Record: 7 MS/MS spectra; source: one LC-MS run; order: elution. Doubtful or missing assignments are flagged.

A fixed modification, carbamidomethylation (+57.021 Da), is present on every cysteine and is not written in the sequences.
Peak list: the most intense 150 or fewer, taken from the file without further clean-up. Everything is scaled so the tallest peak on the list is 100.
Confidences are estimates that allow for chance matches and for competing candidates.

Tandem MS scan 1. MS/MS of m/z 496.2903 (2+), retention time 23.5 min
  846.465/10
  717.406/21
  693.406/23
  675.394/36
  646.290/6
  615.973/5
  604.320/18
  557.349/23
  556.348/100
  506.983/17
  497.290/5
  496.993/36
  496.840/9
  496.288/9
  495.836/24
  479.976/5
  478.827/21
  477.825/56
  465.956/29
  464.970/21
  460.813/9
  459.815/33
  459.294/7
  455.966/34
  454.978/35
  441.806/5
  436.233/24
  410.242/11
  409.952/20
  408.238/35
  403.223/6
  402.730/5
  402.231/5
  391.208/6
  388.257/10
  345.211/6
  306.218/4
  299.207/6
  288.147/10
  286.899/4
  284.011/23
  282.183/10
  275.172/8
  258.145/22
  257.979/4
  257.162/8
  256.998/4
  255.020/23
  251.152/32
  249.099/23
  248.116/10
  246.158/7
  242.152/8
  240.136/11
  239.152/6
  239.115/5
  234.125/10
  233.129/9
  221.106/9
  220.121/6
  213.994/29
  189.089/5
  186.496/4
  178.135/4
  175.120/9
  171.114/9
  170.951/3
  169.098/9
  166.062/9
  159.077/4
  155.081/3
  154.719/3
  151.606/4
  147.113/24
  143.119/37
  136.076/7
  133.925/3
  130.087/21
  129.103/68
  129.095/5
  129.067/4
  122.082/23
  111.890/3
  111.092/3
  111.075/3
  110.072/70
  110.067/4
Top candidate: GLQHPALQK
Chance of being right: 99%
Precursor error: +5.0 ppm; Share of listed intensity explained: 41%; Protein's organism: Homo sapiens
Explained peaks: y1 = 147.113, y2 = 275.172, y3 = 388.257, y4 = 459.294, y5 = 556.348, y6 = 693.406, b2 = 171.114, b4 = 436.233, b6 = 604.320, b7 = 717.406, y1-H2O = 129.103, y1-NH3 = 130.087, y2-H2O = 257.162, y2-NH3 = 258.145, a2 = 143.119, a4 = 408.238, precursor^2 = 496.288, PAL internal = 282.183, PALQ internal = 410.242, immonium H = 110.072, immonium H 13C = 111.075, y5 13C = 557.349

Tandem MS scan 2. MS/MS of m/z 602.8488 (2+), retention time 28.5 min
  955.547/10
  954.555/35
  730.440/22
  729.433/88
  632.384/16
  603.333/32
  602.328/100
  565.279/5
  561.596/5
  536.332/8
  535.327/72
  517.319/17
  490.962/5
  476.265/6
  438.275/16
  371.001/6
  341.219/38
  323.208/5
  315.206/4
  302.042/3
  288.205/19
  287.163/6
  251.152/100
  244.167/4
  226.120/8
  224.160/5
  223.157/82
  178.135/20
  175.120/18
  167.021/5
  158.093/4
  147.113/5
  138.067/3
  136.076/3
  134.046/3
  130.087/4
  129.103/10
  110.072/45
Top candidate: HLPQPPPPPPK
Chance of being right: 99%
Precursor error: +5.5 ppm; Share of listed intensity explained: 69%; Protein's organism: Homo sapiens
Explained peaks: y1 = 147.113, y2 = 244.167, y3 = 341.219, y4 = 438.275, y5 = 535.327, y6 = 632.384, y7 = 729.433, y9 = 954.555, b2 = 251.152, b4 = 476.265, b5^2 = 287.163, y1-H2O = 129.103, y1-NH3 = 130.087, y3-H2O = 323.208, a2 = 223.157, PQ internal = 226.120, immonium H = 110.072, a2 13C = 224.160, y5 13C = 536.332, y7 13C = 730.440

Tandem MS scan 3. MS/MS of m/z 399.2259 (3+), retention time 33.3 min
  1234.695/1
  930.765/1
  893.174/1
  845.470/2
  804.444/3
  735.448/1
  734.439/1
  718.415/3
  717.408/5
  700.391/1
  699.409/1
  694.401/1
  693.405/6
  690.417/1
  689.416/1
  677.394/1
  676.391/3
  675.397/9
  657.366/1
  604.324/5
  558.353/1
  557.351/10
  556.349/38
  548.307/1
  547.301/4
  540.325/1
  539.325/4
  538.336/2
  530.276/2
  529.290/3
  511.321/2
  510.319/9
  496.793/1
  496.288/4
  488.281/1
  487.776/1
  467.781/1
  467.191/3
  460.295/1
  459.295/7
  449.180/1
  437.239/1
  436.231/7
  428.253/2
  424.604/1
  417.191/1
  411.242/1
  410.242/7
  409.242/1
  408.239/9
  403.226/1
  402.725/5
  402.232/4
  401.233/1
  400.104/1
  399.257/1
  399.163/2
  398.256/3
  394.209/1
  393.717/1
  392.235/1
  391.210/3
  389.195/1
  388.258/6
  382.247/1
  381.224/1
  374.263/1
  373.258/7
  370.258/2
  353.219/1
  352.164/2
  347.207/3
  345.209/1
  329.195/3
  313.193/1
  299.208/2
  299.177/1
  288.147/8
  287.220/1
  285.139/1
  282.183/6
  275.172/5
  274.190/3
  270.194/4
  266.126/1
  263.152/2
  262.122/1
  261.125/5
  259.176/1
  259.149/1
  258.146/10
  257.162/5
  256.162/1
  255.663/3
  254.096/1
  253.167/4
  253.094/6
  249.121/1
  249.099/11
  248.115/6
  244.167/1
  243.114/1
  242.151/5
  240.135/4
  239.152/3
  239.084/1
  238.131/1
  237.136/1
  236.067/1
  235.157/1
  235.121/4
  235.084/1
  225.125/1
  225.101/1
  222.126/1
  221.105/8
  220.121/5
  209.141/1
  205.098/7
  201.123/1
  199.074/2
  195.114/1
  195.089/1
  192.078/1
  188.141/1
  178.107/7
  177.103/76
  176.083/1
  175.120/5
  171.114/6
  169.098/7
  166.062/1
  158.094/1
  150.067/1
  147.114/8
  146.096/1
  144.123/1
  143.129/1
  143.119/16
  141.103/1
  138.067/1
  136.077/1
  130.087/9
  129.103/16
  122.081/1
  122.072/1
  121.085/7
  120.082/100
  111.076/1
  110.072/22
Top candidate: GFGLQHPALQK
Chance of being right: 99%
Precursor error: +4.1 ppm; Share of listed intensity explained: 66%; Protein's organism: Homo sapiens
Explained peaks: y1 = 147.114, y2 = 275.172, y3 = 388.258, y4 = 459.295, y5 = 556.349, y6 = 693.405, y6^2 = 347.207, y8^2 = 467.781, y9^2 = 496.288, b2 = 205.098, b3 = 262.122, y1-H2O = 129.103, y1-NH3 = 130.087, y2-H2O = 257.162, y2-NH3 = 258.146, y5-NH3 = 539.325, y7-NH3 = 804.444, y7-NH3^2 = 402.725, y9-NH3^2 = 487.776, a2 = 177.103, PA-CO internal = 141.103, GL-CO internal = 143.119, PA internal = 169.098, GL internal = 171.114, HP internal = 235.121, QH-CO internal = 238.131, LQ internal = 242.151, QH internal = 266.126, PAL internal = 282.183, PALQ internal = 410.242, GLQH internal = 436.231, immonium H = 110.072, immonium F = 120.082, immonium H 13C = 111.076, immonium F 13C = 121.085, GL-CO internal 13C = 144.123, a2 13C = 178.107, y2-NH3 13C = 259.149, y7-NH3^2 13C = 403.226, PALQ internal 13C = 411.242, y4 13C = 460.295, y9-NH3^2 13C = 488.281, y9^2 13C = 496.793, y5-NH3 13C = 540.325, y5 13C = 557.351, y5 13C2 = 558.353

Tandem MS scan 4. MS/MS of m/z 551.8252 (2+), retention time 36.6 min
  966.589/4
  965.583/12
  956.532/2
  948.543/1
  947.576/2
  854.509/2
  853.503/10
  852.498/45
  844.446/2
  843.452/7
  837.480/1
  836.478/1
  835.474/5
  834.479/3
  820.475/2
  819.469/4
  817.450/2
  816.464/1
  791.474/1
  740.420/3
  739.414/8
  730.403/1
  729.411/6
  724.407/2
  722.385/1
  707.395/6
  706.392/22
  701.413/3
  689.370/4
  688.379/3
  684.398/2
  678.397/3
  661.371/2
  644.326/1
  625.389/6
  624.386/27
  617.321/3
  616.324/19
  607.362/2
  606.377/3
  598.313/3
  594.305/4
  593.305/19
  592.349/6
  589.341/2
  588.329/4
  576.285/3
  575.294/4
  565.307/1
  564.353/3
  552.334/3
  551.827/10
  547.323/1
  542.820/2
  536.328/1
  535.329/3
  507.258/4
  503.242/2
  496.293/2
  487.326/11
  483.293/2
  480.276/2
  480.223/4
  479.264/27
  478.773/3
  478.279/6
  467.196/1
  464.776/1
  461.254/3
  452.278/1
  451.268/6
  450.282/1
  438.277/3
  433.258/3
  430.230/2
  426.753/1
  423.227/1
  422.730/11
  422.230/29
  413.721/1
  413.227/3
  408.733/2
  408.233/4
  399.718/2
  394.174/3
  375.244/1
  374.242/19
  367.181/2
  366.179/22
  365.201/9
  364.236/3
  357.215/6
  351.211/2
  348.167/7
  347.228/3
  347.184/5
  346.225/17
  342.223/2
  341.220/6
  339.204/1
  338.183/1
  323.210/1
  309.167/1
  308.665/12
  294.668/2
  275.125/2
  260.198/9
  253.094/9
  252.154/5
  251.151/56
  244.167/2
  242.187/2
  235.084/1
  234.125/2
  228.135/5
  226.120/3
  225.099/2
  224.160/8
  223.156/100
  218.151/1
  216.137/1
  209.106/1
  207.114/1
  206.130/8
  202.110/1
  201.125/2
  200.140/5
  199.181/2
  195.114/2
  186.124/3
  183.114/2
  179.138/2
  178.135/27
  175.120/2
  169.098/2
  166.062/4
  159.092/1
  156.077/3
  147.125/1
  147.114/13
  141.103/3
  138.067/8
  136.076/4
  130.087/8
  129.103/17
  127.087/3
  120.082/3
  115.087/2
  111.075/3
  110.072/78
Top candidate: HILDHLNLK
Chance of being right: 99%
Precursor error: +5.8 ppm; Share of listed intensity explained: 73%; Protein's organism: Homo sapiens
Explained peaks: y1 = 147.114, y2 = 260.198, y3 = 374.242, y4 = 487.326, y4^2 = 244.167, y5 = 624.386, y6 = 739.414, y7 = 852.498, y7^2 = 426.753, y8 = 965.583, y8^2 = 483.293, b2 = 251.151, b3 = 364.236, b4 = 479.264, b5 = 616.324, b5^2 = 308.665, b6 = 729.411, b7 = 843.452, b7^2 = 422.230, b8 = 956.532, b8^2 = 478.773, y1-H2O = 129.103, y1-NH3 = 130.087, y2-H2O = 242.187, y3-NH3 = 357.215, y5-NH3 = 607.362, y6-NH3 = 722.385, y7-H2O = 834.479, y7-NH3 = 835.474, y8-H2O = 947.576, b3-H2O = 346.225, b4-H2O = 461.254, b5-H2O = 598.313, b7-H2O^2 = 413.227, b7-NH3^2 = 413.721, a2 = 223.156, a4 = 451.268, a5 = 588.329, a6 = 701.413, precursor-H2O^2 = 542.820, precursor^2 = 551.827, LN-CO internal = 200.140, DH-CO internal = 225.099, LN internal = 228.135, DH internal = 253.094, LNL internal = 341.220, LDH internal = 366.179, HLNL internal = 478.279, DHLN internal = 480.223, immonium H = 110.072, immonium H 13C = 111.075, a2 13C = 224.160, b2 13C = 252.154, b5^2 13C = 309.167, LNL internal 13C = 342.223, b3-H2O 13C = 347.228, LDH internal 13C = 367.181, y3 13C = 375.244, b7^2 13C = 422.730, precursor^2 13C = 552.334, y5 13C = 625.389, y6 13C = 740.420, y7-NH3 13C = 836.478, y7-NH3 13C2 = 837.480, y7 13C = 853.503, y7 13C2 = 854.509, y8 13C = 966.589

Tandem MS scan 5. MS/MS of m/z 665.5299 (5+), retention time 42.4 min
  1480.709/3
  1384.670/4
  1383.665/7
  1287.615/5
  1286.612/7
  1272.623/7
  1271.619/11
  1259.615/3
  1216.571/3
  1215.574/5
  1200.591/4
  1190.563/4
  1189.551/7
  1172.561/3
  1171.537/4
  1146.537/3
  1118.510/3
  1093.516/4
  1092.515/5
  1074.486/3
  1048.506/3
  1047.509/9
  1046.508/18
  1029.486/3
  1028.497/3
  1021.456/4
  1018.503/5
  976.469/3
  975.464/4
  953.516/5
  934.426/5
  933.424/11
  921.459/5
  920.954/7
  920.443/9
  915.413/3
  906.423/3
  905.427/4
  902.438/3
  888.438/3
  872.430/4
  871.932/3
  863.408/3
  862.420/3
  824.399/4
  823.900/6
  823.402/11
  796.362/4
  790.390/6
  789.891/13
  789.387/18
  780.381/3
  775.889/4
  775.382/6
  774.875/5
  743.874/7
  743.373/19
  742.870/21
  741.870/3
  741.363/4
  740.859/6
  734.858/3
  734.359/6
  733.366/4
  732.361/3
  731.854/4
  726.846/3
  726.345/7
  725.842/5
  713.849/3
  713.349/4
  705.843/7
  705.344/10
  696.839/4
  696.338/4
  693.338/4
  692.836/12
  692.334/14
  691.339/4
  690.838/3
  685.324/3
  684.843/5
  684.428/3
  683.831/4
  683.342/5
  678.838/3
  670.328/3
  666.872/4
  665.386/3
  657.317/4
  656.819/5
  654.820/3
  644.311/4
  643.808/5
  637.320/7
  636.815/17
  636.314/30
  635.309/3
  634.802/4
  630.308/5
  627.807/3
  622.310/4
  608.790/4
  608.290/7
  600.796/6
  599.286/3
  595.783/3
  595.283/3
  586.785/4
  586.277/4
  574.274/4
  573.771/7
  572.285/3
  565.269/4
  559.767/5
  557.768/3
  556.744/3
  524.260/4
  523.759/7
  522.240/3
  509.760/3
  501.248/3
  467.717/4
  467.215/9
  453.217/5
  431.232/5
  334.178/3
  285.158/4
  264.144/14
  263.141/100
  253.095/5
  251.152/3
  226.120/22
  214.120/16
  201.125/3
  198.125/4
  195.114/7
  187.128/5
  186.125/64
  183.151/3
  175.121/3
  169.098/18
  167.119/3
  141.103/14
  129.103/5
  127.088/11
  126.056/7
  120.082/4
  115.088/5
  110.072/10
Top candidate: NVASDANHSLHLPQPPPPPPKTEDHDTPAPF
Chance of being right: 90%
Precursor error: +3.7 ppm; Share of listed intensity explained: 37%; Protein's organism: Homo sapiens
Explained peaks: y2 = 263.141, y3 = 334.178, y4 = 431.232, y13^2 = 726.345, y14^2 = 774.875, y15^2 = 823.402, y16^2 = 871.932, y17^2 = 920.443, b2 = 214.120, b3 = 285.158, b11 = 1146.537, b11^2 = 573.771, b12 = 1259.615, b12^2 = 630.308, b13^2 = 678.838, b14^2 = 742.870, b17^2 = 888.438, y16-NH3^2 = 863.408, y18-H2O^2 = 975.464, b13-NH3^2 = 670.328, b14-NH3^2 = 734.359, a2 = 186.125, immonium H = 110.072, immonium F = 120.082, a2 13C = 187.128, y2 13C = 264.144, b11^2 13C = 574.274, y13^2 13C = 726.846, b14-NH3^2 13C = 734.858, b14^2 13C = 743.373, b14^2 13C2 = 743.874, y14^2 13C = 775.382, y14^2 13C2 = 775.889, y15^2 13C = 823.900, y15^2 13C2 = 824.399, y16^2 13C = 872.430

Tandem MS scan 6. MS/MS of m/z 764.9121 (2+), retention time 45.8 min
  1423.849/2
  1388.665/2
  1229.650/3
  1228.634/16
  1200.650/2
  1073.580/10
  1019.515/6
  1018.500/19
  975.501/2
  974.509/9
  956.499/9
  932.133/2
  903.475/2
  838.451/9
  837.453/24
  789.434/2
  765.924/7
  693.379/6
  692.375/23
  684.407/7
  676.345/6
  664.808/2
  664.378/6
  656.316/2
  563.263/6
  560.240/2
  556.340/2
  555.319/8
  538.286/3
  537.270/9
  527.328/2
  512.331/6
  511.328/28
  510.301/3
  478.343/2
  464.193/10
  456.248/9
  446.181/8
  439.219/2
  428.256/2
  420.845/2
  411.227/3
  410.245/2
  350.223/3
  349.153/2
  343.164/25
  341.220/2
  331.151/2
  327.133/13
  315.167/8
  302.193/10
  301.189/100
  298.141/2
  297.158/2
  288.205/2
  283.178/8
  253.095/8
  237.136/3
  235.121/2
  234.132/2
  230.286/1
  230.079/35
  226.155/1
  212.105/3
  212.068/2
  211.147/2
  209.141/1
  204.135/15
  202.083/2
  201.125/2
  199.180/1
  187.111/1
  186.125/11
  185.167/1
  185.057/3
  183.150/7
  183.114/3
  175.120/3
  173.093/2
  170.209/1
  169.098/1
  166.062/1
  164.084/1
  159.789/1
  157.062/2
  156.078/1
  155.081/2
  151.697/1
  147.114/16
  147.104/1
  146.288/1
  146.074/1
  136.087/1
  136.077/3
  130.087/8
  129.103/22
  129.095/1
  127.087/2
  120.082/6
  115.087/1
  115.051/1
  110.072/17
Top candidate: NN(+0.98)IIVHPNDPLPGK
Chance of being right: 60%
Close rivals: N(+0.98)NIIVHPNDPLPGK (confidence 35%)
Protein's organism: Homo sapiens
Explained peaks for the first candidate: y1 = 147.114, y2 = 204.135, y3 = 301.189, y5 = 511.328, y8 = 837.453, y9 = 974.509, y10 = 1073.580, b2 = 230.079, b3 = 343.164, b4 = 456.248, b5 = 555.319, b6 = 692.375, b7 = 789.434, b8 = 903.475, b9 = 1018.500, b11 = 1228.634, y1-H2O = 129.103, y1-NH3 = 130.087, y2-H2O = 186.125, y2-NH3 = 187.111, y3-H2O = 283.178, y9-H2O = 956.499, b2-H2O = 212.068, b4-NH3 = 439.219, b5-NH3 = 538.286, a2 = 202.083, a3 = 315.167, a4 = 428.256, a6 = 664.378, a11 = 1200.650, PG-CO internal = 127.087, PG internal = 155.081, PL-CO internal = 183.150, VH-CO internal = 209.141, PL internal = 211.147, PN internal = 212.105, HP internal = 235.121, VH internal = 237.136, PND internal = 327.133, IVH internal = 350.223, HPND internal = 464.193, PNDPL internal = 537.270, immonium H = 110.072, y3 13C = 302.193, y5 13C = 512.331, b6 13C = 693.379, y8 13C = 838.451

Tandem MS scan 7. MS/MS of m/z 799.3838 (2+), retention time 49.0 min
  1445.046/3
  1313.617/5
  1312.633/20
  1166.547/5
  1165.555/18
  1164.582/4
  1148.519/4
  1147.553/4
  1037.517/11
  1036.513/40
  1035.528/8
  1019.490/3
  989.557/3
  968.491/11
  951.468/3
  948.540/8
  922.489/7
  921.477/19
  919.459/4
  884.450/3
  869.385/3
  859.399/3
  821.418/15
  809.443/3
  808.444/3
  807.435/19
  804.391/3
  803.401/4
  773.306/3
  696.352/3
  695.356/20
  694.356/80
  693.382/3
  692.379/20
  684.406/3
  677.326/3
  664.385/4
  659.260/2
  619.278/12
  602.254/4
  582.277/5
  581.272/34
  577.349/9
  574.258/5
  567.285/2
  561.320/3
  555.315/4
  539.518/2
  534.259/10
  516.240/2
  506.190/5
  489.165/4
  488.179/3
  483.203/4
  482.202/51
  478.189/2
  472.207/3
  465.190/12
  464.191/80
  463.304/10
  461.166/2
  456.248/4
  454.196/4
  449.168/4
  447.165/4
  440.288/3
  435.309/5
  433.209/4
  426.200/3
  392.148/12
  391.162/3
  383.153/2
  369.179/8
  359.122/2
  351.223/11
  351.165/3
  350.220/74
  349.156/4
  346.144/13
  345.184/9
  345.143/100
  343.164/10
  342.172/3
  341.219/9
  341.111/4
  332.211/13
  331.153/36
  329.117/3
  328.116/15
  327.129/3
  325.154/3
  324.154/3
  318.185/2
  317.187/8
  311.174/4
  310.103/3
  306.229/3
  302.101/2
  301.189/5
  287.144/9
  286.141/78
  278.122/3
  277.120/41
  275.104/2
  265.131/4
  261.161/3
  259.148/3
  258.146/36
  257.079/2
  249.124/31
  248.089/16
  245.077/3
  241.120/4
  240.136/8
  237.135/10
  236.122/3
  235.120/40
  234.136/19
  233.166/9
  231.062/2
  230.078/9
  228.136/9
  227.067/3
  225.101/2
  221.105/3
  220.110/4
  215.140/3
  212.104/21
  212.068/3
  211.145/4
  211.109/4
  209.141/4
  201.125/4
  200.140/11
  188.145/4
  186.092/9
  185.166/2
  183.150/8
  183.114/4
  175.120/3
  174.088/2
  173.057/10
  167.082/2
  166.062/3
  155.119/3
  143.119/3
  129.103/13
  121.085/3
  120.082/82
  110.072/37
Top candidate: DGIFEN(+0.98)NIIVHPND
Chance of being right: 95%
Precursor error: +6.9 ppm; Share of listed intensity explained: 73%; Protein's organism: Homo sapiens
Explained peaks: y2 = 248.089, y3 = 345.143, y4 = 482.202, y5 = 581.272, y6 = 694.356, y7 = 807.435, y8 = 921.477, y9 = 1036.513, y10 = 1165.555, y11 = 1312.633, b2 = 173.057, b3 = 286.141, b4 = 433.209, y2-H2O = 230.078, y2-NH3 = 231.062, y3-H2O = 327.129, y3-NH3 = 328.116, y4-H2O = 464.191, y6-NH3 = 677.326, y9-NH3 = 1019.490, y10-H2O = 1147.553, y10-NH3 = 1148.519, a3 = 258.146, NI-CO internal = 200.140, VH-CO internal = 209.141, PN internal = 212.104, EN(+0.98)-H2O internal = 227.067, NI internal = 228.136, IF-CO internal = 233.166, HP internal = 235.120, VH internal = 237.135, EN(+0.98) internal = 245.077, FE-CO internal = 249.124, IF internal = 261.161, FE internal = 277.120, GIF internal = 318.185, EN(+0.98)N-H2O internal = 341.111, NII internal = 341.219, N(+0.98)NI internal = 343.164, IVH internal = 350.220, EN(+0.98)N internal = 359.122, FEN(+0.98) internal = 392.148, NIIV internal = 440.288, N(+0.98)NII internal = 456.248, IIVH internal = 463.304, EN(+0.98)NI internal = 472.207, FEN(+0.98)N internal = 506.190, immonium H = 110.072, immonium F = 120.082, immonium F 13C = 121.085, HP internal 13C = 236.122, a3 13C = 259.148, FE internal 13C = 278.122, b3 13C = 287.144, y3-NH3 13C = 329.117, y3 13C = 346.144, IVH internal 13C = 351.223, y4-H2O 13C = 465.190, y4 13C = 483.203, y5 13C = 582.277, y6 13C = 695.356, y7 13C = 808.444, y7 13C2 = 809.443, y9 13C = 1037.517

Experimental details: Material from Homo sapiens was analysed. MS2 fragmentation method: HCD.